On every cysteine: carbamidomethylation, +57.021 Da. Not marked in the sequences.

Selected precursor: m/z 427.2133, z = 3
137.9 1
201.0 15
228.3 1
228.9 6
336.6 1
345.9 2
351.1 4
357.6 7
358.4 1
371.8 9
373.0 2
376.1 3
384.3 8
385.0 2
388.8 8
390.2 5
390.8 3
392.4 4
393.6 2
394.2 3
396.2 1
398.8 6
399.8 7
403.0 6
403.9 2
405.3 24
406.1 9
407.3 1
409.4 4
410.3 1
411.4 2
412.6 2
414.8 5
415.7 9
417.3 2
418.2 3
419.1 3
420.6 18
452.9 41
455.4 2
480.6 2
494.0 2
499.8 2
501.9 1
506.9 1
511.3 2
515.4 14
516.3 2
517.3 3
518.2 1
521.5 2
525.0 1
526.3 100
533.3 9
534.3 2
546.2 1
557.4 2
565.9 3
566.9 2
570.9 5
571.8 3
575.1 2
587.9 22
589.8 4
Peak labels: 452.9 = y8²⁺ | 526.3 = y9²⁺ | 376.1 = b3 | 201.0 = y2-H2O or a2
Likeliest peptide: DLM(+15.99)VDQSKKAE [75%] or something else [25%]
Observed mass: 1278.618 Da

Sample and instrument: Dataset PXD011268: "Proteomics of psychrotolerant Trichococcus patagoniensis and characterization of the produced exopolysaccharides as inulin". The sample analysed here came from Trichococcus patagoniensis. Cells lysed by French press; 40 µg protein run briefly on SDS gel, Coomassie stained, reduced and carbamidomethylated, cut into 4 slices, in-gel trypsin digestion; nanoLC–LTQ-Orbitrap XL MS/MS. Recorded for this sample: strain: DSM 18806T; material: cells; treatment: growth at 0 °C; extract: French press lysate, in-gel tryptic digest; fraction: gel slice d. The peptides result from digestion with trypsin. Spectra were acquired by CID fragmentation. MS2 resolution: low (0.5 m/z tolerance).